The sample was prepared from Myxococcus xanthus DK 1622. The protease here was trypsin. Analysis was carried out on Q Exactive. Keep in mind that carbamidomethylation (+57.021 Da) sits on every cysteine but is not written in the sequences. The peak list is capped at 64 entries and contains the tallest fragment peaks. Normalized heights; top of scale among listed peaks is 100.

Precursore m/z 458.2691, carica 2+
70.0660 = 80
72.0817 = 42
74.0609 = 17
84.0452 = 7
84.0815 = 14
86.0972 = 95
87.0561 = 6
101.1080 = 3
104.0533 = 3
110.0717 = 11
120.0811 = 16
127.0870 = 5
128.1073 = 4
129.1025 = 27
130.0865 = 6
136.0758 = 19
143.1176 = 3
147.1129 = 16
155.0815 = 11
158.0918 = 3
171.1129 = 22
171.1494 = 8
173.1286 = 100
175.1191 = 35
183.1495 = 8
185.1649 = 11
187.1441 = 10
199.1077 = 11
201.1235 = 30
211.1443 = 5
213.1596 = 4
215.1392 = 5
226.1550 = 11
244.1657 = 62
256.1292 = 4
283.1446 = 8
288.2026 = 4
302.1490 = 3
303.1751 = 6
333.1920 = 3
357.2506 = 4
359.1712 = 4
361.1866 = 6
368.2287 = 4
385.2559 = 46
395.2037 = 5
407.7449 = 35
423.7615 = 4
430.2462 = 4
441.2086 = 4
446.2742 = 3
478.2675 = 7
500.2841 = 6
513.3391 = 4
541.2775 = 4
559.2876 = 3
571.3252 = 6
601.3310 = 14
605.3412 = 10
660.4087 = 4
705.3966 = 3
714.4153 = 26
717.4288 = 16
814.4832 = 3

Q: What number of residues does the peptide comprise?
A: 9 residues long.

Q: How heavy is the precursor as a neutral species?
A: The expression (m/z − 1.00728) × 2 evaluates to 914.524 Da.

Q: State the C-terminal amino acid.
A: Lysine (K).

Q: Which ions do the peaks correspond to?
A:
86.0972,L/I immonium
70.0660,P immonium
244.1657,y2+
72.0817,V immonium
407.7449,y8++
129.1025,y1-H2O+
171.1129,a2+
74.0609,a1+
717.4288,y7+
120.0811,F immonium
147.1129,y1+
84.0815,K-NH3 immonium
155.0815,int PG
226.1550,y2-H2O+
199.1077,b2+
185.1649,int VI-CO
183.1495,int IP-CO
361.1866,int GFGV
571.3252,int PGFGVI
130.0865,y1-NH3+
211.1443,int IP
127.0870,int PG-CO
660.4087,y6+
357.2506,y3+
513.3391,y5+
213.1596,int VI
359.1712,int PGFG
256.1292,b3+
541.2775,b6-H2O+
101.1080,K immonium
302.1490,int PGF
559.2876,b6+
814.4832,y8+

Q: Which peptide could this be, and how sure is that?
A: TPGFGVIPK
Probability correct: 99%